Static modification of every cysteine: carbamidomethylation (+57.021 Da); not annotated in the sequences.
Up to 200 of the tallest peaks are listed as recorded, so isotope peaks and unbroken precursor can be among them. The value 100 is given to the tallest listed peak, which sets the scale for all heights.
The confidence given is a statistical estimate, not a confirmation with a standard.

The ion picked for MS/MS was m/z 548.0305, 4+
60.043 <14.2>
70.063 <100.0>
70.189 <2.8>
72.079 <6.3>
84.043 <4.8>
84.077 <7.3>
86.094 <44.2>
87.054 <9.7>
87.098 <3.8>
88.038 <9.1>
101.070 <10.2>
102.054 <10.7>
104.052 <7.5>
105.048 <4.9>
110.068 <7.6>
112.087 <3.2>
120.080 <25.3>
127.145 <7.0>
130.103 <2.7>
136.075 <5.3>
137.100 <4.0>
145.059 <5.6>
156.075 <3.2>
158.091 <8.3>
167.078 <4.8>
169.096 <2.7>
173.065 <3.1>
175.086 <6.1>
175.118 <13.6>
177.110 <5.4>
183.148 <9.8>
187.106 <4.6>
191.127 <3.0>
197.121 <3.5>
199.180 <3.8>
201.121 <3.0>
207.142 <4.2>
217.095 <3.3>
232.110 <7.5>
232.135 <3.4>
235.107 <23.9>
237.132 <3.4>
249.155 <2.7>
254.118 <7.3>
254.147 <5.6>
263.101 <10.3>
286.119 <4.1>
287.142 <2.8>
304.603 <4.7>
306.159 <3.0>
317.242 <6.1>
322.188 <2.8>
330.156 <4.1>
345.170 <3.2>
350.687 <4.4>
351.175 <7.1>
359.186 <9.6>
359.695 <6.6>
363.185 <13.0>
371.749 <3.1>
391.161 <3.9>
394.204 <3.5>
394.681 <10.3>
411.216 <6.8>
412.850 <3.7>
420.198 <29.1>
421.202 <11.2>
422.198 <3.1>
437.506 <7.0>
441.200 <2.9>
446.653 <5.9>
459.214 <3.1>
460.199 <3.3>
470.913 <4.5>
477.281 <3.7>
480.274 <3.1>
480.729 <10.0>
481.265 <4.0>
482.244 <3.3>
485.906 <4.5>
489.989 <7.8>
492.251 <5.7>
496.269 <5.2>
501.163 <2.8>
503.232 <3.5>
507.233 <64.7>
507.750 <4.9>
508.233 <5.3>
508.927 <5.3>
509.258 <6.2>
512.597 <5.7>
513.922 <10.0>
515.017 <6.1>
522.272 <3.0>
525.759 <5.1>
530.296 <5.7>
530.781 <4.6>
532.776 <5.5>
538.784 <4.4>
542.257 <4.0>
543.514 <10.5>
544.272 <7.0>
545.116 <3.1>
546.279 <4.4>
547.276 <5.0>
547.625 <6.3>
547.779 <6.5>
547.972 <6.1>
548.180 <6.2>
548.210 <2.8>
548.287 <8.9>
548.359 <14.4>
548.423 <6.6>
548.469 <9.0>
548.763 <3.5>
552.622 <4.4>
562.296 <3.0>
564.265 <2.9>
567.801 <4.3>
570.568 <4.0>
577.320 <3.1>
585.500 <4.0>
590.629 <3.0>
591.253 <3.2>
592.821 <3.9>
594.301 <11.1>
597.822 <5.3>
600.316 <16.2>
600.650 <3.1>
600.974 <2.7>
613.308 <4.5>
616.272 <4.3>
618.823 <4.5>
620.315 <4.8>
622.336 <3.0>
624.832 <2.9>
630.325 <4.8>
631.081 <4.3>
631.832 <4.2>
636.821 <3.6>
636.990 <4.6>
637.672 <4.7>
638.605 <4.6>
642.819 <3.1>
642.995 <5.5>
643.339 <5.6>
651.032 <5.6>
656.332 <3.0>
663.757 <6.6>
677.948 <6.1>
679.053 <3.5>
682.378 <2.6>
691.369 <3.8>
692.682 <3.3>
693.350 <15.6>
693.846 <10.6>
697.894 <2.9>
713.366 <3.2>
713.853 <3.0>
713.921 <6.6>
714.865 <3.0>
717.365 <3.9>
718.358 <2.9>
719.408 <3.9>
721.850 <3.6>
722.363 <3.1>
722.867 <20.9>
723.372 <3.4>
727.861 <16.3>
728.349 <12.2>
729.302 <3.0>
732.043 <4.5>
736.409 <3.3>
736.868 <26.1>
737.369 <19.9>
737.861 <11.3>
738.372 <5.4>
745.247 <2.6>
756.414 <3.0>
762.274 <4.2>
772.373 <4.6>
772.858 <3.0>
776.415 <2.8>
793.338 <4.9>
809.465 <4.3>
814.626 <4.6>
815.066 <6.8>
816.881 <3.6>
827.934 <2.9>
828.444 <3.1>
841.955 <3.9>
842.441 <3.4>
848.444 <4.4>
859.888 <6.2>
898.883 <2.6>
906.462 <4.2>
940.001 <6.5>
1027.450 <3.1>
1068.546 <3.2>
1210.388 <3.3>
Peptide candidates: no confident match
Measured neutral mass: 2188.093 Da

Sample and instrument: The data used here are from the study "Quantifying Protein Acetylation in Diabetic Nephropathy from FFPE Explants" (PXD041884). Species: Homo sapiens. Protein digestion was performed with trypsin. Peptides were fragmented with CID and the spectra were recorded on 6550 iFunnel Q-TOF LC/MS.